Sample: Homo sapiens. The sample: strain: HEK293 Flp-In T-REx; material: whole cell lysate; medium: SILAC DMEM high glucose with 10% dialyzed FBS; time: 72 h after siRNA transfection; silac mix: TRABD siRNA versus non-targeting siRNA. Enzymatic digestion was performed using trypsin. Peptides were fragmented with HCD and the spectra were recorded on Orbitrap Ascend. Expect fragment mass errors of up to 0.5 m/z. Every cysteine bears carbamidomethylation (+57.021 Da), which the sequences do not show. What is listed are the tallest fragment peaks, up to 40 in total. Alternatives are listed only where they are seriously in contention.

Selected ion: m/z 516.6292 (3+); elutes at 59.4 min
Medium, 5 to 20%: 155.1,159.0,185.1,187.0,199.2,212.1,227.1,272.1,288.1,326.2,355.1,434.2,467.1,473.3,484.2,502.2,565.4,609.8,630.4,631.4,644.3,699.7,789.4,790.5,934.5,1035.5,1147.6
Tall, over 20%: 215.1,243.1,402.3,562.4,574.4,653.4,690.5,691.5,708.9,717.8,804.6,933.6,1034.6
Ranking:
  LESALTELEQLR[Label:13C(6)15N(4)]K[Label:13C(6)15N(2)] [99%]
Elemental formula: C54[13C]12H116N12[15N]6O23
Theoretical neutral mass: 1546.8685 Da
Matched intensity: 71%
Bonds covered: 11 of 12
Marked peaks: 155.1: y1 | 434.2: y3 | 562.4: y4 | 691.5: y5 | 804.6: y6 | 933.6: y7 | 467.1: y7++ | 1034.6: y8 | 1147.6: y9 | 574.4: y9++ | 609.8: y10++ | 653.4: y11++ | 717.8: y12++ | 243.1: b2 | 565.4: y9-H2O++ | 644.3: y11-H2O++ | 708.9: y12-H2O++ | 215.1: a2 | 934.5: y7 isotope | 1035.5: y8 isotope